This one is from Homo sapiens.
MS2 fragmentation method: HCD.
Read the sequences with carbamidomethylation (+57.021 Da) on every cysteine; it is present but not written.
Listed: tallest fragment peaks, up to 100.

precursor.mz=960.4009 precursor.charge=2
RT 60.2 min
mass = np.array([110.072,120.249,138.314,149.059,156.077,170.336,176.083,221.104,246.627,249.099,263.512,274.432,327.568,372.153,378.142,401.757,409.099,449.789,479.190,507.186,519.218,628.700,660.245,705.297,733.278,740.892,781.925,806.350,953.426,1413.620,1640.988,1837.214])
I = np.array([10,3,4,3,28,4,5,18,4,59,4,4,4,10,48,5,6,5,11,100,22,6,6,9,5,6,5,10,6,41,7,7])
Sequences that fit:
- [Gln->pyro-Glu]-QHEEPESFFTWFTDH - 0.99
Error: +3.9 ppm | Matched intensity: 81% | Backbone bonds with an ion: 10 of 14 | Precursor neutral mass: 1918.787 Da
Fragment assignments: y1 (156.077) | y3 (372.153) | y4 (519.218) | y5 (705.297) | y6 (806.350) | y7 (953.426) | y11 (1413.620) | b2 (249.099) | b3 (378.142) | b4 (507.186) | b6 (733.278) | a2 (221.104) | a4 (479.190) | immonium H (110.072)